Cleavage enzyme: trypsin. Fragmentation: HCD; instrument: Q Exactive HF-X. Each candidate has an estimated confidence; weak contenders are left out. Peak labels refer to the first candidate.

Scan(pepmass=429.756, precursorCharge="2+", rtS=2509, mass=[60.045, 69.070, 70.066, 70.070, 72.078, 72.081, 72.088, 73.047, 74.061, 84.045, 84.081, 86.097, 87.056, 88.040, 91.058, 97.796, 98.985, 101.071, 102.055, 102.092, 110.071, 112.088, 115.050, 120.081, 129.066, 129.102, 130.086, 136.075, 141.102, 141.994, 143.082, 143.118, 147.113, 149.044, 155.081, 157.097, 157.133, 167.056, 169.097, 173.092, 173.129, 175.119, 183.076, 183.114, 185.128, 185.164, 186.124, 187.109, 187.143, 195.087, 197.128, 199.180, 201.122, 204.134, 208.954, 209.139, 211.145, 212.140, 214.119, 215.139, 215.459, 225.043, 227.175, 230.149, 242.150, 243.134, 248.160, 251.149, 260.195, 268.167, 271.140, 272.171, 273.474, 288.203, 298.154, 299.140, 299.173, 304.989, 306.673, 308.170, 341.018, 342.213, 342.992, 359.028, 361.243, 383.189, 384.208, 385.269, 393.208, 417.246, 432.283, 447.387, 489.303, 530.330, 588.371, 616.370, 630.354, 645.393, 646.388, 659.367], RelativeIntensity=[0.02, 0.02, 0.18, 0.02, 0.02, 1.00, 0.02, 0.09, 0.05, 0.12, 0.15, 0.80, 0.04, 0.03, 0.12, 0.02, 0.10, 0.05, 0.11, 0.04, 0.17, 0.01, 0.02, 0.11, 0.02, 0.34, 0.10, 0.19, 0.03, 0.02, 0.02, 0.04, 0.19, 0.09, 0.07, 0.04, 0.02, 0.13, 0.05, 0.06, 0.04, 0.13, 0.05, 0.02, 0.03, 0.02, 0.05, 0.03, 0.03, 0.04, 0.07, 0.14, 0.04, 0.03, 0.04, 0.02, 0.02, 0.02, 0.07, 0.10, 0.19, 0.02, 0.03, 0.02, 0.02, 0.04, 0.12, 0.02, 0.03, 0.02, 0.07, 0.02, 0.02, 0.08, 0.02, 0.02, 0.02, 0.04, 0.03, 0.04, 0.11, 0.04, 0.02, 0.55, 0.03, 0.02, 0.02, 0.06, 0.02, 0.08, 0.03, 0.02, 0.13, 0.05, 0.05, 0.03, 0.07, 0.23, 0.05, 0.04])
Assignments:
- 147.113: y1 +K
- 248.160: y2 +T
- 361.243: y3 +L
- 432.283: y4 +A
- 489.303: y5 +G
- 588.371: y6 +V
- 645.393: y7 +G
- 115.050: b2 +GG
- 214.119: b3 +V
- 271.140: b4 +G
- 129.102: y1-H2O
- 130.086: y1-NH3
- 230.149: y2-H2O
- 87.056: a2
- 186.124: a3
- 242.150: int(GAL)
- 72.081: imm. V
- 74.061: imm. T
- 84.081: imm. K-NH3
- 86.097: imm. L/I
Peptide call: GGVGVGALTK, confident, 99%
Modified residues: none
Explained intensity: 43%
Bonds covered: 8 of 9
Neutral mass: 857.497 Da